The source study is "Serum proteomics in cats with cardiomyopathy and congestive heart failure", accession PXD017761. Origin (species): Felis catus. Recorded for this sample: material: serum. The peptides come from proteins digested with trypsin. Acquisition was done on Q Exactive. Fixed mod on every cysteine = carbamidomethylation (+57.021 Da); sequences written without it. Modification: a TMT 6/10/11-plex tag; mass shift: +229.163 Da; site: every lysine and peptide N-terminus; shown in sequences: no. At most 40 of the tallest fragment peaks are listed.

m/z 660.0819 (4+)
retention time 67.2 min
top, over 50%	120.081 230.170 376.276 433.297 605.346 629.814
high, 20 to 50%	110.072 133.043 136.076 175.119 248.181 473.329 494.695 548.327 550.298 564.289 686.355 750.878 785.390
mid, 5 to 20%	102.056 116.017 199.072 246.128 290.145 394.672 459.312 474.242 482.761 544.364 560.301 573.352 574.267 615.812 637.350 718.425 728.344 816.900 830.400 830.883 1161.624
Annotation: y1 +K (376.276) | y2 +G (433.297) | y3 +N(deam) (548.327) | y4 +G (605.346) | y5 +L (718.425) | b7^2 (482.761) | b8^2 +Y (564.289) | b9^2 +M (629.814) | b10^2 +L (686.355) | b11^2 +E (750.878) | b12^2 +C (830.883) | imm E (102.056) | imm H (110.072) | imm C(cam) (133.043) | imm Y (136.076) | intact tag (230.170)
Call: RPHETGGYMLECVCLGN(deam)GK
Match probability: 0.99
Chemical formula: C106[13C]8H183N29[15N]2O34S3 | Matched intensity: 58% | Bond coverage: 11 of 18 | Protein match: Fibronectin (FN1, A0ABI7ZUC0) | Taxon: Felis catus | Residues whose order the peaks leave open: R1-G7, V13-C14